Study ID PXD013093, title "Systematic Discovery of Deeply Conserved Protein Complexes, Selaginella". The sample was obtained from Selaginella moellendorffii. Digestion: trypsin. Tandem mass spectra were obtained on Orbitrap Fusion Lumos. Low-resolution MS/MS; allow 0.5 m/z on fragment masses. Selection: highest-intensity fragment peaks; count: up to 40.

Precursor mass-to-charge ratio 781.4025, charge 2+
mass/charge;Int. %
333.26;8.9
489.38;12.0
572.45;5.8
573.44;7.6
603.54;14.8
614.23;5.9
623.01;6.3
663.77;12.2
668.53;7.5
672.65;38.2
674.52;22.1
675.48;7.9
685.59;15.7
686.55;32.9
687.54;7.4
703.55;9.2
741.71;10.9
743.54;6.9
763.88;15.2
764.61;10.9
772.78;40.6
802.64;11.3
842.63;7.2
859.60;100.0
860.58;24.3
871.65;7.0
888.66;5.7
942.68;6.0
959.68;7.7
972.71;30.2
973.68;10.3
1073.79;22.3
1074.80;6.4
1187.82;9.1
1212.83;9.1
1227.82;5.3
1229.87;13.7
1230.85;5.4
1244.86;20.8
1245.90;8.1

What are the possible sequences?
* AFVGNTIGQANGVADK, 99%

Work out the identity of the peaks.
y3 at 333.26; y5 or b5 at 489.38; b6-H2O at 572.45; b6-NH3 at 573.44; y6 at 603.54; y13-H2O²⁺ at 614.23; y13²⁺ at 623.01; y14-H2O²⁺ at 663.77; y14²⁺ at 672.65; y7 at 674.52; b7-H2O at 685.59; b7-NH3 at 686.55; b7-NH3 M+1 at 687.54; b7 at 703.55; b8-NH3 at 743.54; prec-H2O²⁺ at 772.78; y8 at 802.64; y9-NH3 at 842.63; y9 at 859.60; y9 M+1 at 860.58; b9-NH3 at 871.65; b9 at 888.66; b10-NH3 at 942.68; b10 at 959.68; y10 at 972.71; y10 M+1 at 973.68; y11 at 1073.79; y11 M+1 at 1074.80; y12 at 1187.82; b13-NH3 at 1212.83; y13-NH3 at 1227.82; b13 at 1229.87; b13 M+1 at 1230.85; y13 at 1244.86; y13 M+1 at 1245.90

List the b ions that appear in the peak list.
b7, b9, b10 and b13.

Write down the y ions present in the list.
y3, y6, y7, y8, y9, y10, y11, y12, y13 and y14.

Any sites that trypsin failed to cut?
Count: 0.

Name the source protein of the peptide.
Pentapeptide repeat-containing protein (SELMODRAFT_95422, D8RKJ9), residues 15 to 30 (not unique: other genes encoding it, 1).